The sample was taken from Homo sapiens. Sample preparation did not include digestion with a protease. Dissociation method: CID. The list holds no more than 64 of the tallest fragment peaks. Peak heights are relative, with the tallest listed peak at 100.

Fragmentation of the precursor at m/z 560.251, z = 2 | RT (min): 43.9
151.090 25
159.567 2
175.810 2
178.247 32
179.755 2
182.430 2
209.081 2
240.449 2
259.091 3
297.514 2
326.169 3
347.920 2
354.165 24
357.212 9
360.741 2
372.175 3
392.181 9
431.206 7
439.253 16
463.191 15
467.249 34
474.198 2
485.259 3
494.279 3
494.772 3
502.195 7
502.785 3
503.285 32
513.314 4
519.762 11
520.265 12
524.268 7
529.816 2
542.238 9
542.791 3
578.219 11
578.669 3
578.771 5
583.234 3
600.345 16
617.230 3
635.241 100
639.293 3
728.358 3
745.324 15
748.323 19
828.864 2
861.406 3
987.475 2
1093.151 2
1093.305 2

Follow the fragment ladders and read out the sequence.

Taking the precursor at m/z 560.251 with its charge of 2+, we get a neutral mass of 1118.487 Da.

The y series is read from the C-terminus and starts from water plus a proton (19.018):
y? 463.191: +444.173 = a gap that this step does not resolve
y? 578.219: +115.028 = D
y? 635.241: +57.022 = G
y? 748.323: +113.082 = L/I
y? 861.406: +113.083 = L/I
Last y ion to MH+: 258.09 = maybe E + E

For the b series, read from the N-terminus and start from a proton (1.007):
b2 259.091: +258.084 = maybe E + E
b3 372.175: +113.084 = L/I
b4 485.259: +113.084 = L/I

The steps fix [258.084]LLGD[444.173], where a mass stands for residues that they leave open. L stands for leucine or isoleucine, which have the same mass.

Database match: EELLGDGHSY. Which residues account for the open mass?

258.084 Da is EE, whose residues add up to 258.085.
444.173 Da is GHSY, whose residues add up to 444.176.
The peptide's calculated mass is 1118.488 Da.

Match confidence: very high
Fragment annotation: 259.091 b2 | 354.165 b3-H2O | 372.175 b3 | 431.206 y8^2+ | 463.191 y4 | 467.249 b4-H2O | 485.259 b4 | 524.268 b5-H2O | 578.219 y5 | 617.230 y6-H2O | 635.241 y6 | 639.293 b6-H2O | 748.323 y7 | 861.406 y8